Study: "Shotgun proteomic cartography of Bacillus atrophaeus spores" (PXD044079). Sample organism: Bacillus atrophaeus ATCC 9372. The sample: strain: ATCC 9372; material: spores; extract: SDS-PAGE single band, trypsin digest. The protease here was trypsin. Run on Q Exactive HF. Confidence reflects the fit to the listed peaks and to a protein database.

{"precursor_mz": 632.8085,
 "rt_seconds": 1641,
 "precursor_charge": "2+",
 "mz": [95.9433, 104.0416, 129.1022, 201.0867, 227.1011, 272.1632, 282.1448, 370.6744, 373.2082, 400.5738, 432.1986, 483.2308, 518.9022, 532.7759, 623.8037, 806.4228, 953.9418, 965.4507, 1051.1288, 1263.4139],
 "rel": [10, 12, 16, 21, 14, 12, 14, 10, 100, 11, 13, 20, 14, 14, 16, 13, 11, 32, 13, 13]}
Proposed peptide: EAVC[Carbamidomethyl]TWQSKR
Match confidence: 0.60
Neutral mass: 1263.602 Da
Fragment ions: 965.4507 (y7), 483.2308 (y7++), 532.7759 (y8++), 201.0867 (b2), 282.1448 (b3-H2O), 272.1632 (a3), 623.8037 (precursor-H2O++)